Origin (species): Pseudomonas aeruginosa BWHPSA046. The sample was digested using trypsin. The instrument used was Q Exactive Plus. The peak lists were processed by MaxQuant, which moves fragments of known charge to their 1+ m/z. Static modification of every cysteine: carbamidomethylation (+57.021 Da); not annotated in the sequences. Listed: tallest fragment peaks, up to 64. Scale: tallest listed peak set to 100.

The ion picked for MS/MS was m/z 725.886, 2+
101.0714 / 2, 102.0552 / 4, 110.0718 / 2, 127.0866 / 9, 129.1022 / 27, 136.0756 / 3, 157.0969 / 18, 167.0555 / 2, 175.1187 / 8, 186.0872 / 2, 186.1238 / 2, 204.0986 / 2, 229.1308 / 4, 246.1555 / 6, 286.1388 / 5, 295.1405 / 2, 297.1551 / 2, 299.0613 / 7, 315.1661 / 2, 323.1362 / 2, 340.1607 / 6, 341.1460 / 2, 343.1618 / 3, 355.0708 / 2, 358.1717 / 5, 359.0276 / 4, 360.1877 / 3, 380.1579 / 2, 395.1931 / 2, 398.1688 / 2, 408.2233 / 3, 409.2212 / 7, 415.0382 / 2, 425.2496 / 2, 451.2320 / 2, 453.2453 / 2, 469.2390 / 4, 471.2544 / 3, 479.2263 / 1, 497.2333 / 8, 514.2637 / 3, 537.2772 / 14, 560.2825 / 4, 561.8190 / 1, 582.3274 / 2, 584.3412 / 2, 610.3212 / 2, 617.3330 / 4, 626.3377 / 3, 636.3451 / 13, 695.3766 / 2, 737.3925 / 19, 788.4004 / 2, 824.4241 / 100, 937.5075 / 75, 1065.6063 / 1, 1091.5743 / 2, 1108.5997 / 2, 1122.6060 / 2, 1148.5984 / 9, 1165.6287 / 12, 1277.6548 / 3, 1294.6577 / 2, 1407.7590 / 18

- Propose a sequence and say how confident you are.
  {"GVEGK[Carbamyl]ISTVQYAR": "90%"}

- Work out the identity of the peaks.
  imm. Q	101.07
imm. E	102.06
a2	129.10
imm. Y	136.08
b2	157.10
y1	175.12
y2-17	229.13
y2	246.16
b3	286.14
a4	315.17
internal-EGK[Carbamyl]-18	340.16
b4	343.16
internal-EGK[Carbamyl]	358.17
y3	409.22
internal-EGK[Carbamyl]I	471.25
b5-17	497.23
b5	514.26
y4	537.28
b6-17	610.32
y5	636.35
y6	737.39
y7	824.42
y8	937.51
y9-17	1091.57
y9	1108.60
y10-17	1148.60
y10	1165.63
y11-17	1277.65

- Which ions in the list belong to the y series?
  y1, y2, y3, y4, y5, y6, y7, y8, y9 and y10.

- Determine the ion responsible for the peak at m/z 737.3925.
  The peak at m/z 737.3925 is assigned to y6, which represents the last 6 residues (TVQYAR), charge 1+.

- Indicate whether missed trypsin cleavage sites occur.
  None were missed.